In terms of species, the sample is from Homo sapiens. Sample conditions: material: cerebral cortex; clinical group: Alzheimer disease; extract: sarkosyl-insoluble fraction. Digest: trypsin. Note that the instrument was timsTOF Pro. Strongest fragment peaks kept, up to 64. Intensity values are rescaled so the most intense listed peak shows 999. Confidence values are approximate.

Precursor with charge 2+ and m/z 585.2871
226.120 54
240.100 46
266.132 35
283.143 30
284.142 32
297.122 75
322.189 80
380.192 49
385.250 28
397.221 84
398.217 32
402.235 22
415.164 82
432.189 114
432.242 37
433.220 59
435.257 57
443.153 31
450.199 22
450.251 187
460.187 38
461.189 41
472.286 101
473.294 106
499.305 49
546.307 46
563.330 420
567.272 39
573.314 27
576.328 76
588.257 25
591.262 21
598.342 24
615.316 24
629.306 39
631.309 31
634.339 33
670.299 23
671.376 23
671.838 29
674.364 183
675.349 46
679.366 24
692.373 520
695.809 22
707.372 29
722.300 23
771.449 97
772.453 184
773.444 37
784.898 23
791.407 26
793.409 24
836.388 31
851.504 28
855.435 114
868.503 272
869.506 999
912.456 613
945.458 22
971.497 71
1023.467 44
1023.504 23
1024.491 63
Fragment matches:
m/z 240.100: b2-H2O
m/z 297.122: b3-H2O
m/z 322.189: y2
m/z 433.220: y3-NH3
m/z 450.251: y3
m/z 460.187: b4-H2O
m/z 546.307: y4-NH3
m/z 563.330: y4
m/z 674.364: y5-H2O
m/z 675.349: y5-NH3
m/z 692.373: y5
m/z 855.435: y6
m/z 912.456: y7
Peptide call: EQGYELQFR
Match confidence: secure, 99%
Modified residues: none
Elemental formula: C52H76N14O17
Precursor error: +7.1 ppm
Cleavages seen: 6 of 8
Source protein: Glycogen debranching enzyme (AGL, P35573)
Position in protein: 26-34
Taxon: Homo sapiens
Measured neutral mass: 1168.560 Da
Order not fixed by the main ion series: E1-Q2, F8-R9